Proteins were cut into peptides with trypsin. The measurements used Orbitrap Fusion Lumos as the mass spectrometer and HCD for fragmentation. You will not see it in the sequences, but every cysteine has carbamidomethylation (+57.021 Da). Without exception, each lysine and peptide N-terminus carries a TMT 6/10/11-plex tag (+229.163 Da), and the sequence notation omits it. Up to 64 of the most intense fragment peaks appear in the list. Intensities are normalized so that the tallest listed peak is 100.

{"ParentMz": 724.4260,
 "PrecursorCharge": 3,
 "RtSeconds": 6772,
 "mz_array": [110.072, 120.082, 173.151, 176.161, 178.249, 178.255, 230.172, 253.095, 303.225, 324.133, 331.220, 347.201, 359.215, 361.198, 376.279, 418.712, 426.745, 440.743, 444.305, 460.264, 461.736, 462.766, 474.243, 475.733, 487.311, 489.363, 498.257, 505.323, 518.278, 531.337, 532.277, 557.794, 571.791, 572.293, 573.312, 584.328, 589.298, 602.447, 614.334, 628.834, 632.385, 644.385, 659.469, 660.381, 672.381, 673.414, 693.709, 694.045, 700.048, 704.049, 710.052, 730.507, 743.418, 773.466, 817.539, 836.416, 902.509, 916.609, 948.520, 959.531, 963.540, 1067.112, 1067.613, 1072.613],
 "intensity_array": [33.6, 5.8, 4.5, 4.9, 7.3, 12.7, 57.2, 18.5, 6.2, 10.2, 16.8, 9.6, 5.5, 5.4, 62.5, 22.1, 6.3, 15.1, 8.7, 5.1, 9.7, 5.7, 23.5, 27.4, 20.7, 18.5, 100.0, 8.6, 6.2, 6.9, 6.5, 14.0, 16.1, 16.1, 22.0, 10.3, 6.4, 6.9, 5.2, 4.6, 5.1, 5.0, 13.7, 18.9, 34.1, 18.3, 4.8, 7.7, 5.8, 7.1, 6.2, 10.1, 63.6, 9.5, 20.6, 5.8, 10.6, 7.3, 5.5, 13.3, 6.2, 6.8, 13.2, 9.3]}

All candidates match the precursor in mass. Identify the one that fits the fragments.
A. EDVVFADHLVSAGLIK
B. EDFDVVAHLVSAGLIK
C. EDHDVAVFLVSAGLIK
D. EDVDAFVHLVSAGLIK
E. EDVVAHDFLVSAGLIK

Option: E; peptide: EDVVAHDFLVSAGLIK. Matched b and y ions by option: 12 for A, 10 for B, 11 for C, 11 for D and 15 for E.

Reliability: confident, 99%
Interpreted peaks: 110.072 [H immonium], 120.082 [F immonium], 230.172 [intact tag], 253.095 [int(HD)], 324.133 [int(AHD)], 331.220 [a1], 359.215 [b1], 376.279 [y1], 440.743 [b6++], 474.243 [b2], 489.363 [y2], 498.257 [b7++], 571.791 [b8++], 572.293 [b8++ isotope], 573.312 [b3], 602.447 [y3], 644.385 [a4], 659.469 [y4], 672.381 [b4], 730.507 [y5], 743.418 [b5], 817.539 [y6], 916.609 [y7]